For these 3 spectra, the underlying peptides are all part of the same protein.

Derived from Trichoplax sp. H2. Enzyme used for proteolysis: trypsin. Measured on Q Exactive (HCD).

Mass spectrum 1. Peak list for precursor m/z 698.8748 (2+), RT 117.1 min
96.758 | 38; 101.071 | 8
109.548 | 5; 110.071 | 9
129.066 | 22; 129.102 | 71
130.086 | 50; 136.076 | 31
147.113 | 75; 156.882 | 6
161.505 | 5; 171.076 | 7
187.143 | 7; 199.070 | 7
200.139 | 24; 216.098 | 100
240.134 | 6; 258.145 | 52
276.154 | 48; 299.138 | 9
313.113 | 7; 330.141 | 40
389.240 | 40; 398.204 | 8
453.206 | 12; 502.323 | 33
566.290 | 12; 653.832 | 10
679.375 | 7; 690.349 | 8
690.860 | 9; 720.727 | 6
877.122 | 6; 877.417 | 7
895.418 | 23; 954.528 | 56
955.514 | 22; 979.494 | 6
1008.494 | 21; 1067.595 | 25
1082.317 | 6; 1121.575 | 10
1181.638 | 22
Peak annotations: 110.07: Imm-H, 129.10: y1-H2O, 130.09: y1-NH3, 147.11: y1, 199.07: b2-NH3, 216.10: b2, 258.15: y2-H2O, 276.15: y2, 313.11: b3-NH3, 330.14: b3, 389.24: y3, 453.21: LSDH internal, 502.32: y4, 690.35: precursor-NH3^2, 877.42: b8-H2O, 895.42: b8, 954.53: y8, 1008.49: b9, 1067.60: y9, 1121.58: b10, 1181.64: y10
What it could be:
#1 TNNLSDHIIIEK [near certain, 99%]

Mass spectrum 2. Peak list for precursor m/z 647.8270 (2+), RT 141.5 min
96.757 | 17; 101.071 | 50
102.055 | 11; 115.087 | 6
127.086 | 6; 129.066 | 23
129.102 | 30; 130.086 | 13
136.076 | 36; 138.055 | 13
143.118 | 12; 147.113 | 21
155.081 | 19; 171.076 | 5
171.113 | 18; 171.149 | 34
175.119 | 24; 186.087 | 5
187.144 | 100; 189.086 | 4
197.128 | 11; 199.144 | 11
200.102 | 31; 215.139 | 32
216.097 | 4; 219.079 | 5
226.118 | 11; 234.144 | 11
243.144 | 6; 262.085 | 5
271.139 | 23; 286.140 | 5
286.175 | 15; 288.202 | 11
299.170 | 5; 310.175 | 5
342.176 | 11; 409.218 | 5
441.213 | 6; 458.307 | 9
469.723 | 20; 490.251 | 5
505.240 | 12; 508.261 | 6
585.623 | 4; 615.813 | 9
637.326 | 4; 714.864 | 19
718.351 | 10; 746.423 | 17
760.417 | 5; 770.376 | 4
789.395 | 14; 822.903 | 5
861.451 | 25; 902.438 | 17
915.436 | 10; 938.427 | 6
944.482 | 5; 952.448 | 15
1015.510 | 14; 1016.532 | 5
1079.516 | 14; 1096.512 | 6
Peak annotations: 102.06: Imm-E, 136.08: Imm-Y, 171.15: a2, 175.12: y1, 199.14: b2, 216.10: SAG internal, 226.12: AGP internal, 286.18: b3, 288.20: y2, 441.21: y7^2, 469.72: y8^2, 505.24: y9^2, 637.33: y5, 1096.51: y10
What it could be:
#1 VVSAGPM[Oxidation]GYELR [near certain, 99%]

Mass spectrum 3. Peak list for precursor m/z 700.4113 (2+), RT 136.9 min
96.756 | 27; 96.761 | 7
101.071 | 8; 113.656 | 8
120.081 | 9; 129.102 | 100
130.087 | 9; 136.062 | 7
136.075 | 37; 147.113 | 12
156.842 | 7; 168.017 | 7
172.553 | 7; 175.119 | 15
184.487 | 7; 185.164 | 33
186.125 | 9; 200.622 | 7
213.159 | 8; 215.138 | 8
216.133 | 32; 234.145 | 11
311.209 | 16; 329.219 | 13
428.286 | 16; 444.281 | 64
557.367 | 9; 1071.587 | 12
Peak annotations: 129.10: y1-H2O, 130.09: y1-NH3, 147.11: y1, 216.13: b2, 234.15: y2, 311.21: b3-H2O, 329.22: b3, 428.29: b4, 444.28: y4, 557.37: y5
What it could be:
#1 SKLVVNSDIPLSK [near certain, 99%]

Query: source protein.
Large ribosomal subunit protein eL22 (TRIADDRAFT_18459, B3RI65, Trichoplax adhaerens).

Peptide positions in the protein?
TNNLSDHIIIEK (41-52), SKLVVNSDIPLSK (55-67), VVSAGPMGYELR (89-100).

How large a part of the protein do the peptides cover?
37 of the 112 residues, or 33%.